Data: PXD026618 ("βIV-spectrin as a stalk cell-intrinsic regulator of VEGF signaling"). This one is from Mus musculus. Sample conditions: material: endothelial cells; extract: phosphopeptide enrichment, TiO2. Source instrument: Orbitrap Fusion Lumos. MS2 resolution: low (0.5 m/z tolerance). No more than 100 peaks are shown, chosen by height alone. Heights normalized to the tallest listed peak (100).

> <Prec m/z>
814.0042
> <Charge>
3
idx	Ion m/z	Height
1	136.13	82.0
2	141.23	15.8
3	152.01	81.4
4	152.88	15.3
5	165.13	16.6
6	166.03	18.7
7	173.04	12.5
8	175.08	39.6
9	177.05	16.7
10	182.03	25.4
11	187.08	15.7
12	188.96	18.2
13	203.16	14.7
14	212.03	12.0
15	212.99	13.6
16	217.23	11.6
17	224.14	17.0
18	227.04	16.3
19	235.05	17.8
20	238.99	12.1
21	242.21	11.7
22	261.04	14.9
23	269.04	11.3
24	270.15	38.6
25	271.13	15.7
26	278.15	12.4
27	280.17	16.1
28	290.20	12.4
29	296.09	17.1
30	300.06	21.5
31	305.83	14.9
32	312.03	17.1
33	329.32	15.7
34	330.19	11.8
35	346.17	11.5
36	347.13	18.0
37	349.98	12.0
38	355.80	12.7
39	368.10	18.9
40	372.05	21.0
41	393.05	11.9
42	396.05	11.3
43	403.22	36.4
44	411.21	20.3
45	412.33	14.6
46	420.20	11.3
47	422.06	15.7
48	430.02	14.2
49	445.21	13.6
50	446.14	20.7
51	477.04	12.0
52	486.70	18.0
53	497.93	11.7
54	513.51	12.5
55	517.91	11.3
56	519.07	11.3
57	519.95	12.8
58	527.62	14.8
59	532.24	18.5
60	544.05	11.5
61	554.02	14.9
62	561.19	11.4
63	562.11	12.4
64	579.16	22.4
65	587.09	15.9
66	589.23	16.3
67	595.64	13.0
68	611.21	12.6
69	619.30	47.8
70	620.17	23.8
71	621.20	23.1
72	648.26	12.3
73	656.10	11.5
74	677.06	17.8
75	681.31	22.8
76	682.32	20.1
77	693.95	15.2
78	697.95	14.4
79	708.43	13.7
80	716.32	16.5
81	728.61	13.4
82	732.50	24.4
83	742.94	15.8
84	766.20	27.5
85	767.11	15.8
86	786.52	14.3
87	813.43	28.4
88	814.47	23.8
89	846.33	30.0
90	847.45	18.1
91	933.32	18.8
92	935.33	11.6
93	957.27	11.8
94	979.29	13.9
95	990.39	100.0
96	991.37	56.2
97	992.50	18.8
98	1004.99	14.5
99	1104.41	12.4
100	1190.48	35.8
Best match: S(ph)AEPS(ph)PTVM(ox)SSSLGSNLSELDR
Certainty: very low
Alternatives: S(ph)AEPSPTVM(ox)S(ph)SSLGSNLSELDR [very low]; S(ph)AEPSPT(ph)VM(ox)SSSLGSNLSELDR [very low]; S(ph)AEPSPTVM(ox)SS(ph)SLGSNLSELDR [very low]
The fragments leave the site open.
From protein: Paxillin (Pxn, Q8VI36)
Assigned peaks (first sequence): 175.08 [y1], 238.99 [b2], 270.15 [b3-H3PO4], 290.20 [y2], 368.10 [b3], 403.22 [y3], 532.24 [y4], 619.30 [y5], 732.50 [y6], 846.33 [y7], 847.45 [y7 M+1], 933.32 [y8], 990.39 [y9], 991.37 [y9 M+1], 1190.48 [y11]